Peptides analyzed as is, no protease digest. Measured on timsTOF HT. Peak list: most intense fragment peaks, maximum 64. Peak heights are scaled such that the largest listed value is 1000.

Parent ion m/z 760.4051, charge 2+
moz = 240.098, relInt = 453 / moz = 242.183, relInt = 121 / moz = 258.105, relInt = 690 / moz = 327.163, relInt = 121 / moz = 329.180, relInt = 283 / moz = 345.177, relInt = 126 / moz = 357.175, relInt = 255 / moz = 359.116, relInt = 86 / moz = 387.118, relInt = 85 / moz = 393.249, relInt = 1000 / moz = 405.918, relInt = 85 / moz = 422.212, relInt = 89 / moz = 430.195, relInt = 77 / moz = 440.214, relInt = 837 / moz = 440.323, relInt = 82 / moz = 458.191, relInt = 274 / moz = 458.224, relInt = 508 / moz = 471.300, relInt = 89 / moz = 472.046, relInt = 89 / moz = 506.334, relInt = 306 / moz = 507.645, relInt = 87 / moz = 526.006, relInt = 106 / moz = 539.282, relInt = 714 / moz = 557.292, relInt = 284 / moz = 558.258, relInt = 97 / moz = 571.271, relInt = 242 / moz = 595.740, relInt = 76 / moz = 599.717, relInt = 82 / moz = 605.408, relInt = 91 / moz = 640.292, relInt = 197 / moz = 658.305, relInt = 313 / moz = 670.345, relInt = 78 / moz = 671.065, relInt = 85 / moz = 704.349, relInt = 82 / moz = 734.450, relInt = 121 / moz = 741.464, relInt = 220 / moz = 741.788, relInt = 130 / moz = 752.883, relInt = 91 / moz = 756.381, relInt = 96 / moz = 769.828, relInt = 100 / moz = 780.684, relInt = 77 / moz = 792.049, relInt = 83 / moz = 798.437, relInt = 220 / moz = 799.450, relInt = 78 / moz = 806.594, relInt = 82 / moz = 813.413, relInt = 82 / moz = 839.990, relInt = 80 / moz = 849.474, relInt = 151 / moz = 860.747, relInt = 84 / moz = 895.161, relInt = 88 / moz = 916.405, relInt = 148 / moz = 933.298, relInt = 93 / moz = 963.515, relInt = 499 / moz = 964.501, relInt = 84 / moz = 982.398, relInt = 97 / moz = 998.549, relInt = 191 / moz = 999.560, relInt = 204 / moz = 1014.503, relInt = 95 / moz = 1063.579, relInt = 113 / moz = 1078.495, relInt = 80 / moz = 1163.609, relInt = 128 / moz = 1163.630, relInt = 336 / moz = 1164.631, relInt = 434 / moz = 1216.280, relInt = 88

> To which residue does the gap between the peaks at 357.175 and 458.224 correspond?
The match is threonine (T): gap 101.049, residue mass 101.048.

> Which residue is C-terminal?
That is phenylalanine (F).

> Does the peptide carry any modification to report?
Yes, list acetylation on the N-terminus.

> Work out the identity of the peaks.
b3-H2O at 240.098 | b3 at 258.105 | a4 at 329.180 | SGVT internal at 345.177 | b4 at 357.175 | y3 at 393.249 | TVND internal at 430.195 | b5-H2O at 440.214 | VIKV internal at 440.323 | VNDE internal at 458.191 | b5 at 458.224 | y4 at 506.334 | b6-H2O at 539.282 | b6 at 557.292 | y5 at 605.408 | y6 at 734.450 | y7 at 849.474 | y8 at 963.515 | y10 at 1163.630 | y10 13C at 1164.631

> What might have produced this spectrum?
1. (ac)-ASGVTVNDEVIKVF | 0.99